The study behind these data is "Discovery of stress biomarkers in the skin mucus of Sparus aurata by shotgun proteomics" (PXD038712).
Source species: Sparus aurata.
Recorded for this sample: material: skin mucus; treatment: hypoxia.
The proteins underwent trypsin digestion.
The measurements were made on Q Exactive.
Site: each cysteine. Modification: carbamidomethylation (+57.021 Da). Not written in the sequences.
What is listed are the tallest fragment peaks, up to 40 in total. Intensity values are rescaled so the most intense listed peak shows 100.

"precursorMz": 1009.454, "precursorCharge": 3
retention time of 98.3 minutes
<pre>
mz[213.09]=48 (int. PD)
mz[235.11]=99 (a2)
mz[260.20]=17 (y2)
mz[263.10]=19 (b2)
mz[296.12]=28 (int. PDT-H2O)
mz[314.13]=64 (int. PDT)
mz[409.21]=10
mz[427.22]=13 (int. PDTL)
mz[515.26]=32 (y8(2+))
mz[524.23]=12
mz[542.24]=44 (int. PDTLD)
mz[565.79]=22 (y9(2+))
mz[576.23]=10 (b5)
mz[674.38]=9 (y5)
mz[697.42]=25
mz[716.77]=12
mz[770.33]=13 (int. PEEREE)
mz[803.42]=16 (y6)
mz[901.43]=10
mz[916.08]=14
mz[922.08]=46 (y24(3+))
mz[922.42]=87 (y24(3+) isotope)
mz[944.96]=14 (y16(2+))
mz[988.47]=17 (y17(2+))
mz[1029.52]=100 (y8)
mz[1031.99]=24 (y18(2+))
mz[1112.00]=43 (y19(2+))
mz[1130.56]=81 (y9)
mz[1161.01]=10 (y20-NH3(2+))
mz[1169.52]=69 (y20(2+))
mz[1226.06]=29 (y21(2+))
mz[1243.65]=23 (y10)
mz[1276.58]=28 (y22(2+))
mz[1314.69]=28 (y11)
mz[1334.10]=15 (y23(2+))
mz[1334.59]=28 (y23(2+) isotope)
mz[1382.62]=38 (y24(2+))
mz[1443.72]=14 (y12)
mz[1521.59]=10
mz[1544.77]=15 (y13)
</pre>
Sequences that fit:
* DFPDTLDCSSSQETEAITPEEREELK, 99%
Chemical formula: C125H196N32O53S; Calculated monoisotopic mass: 3025.3346 Da; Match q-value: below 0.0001; Source protein: Glutamate--cysteine ligase regulatory subunit (gclm, A0A671VHV3)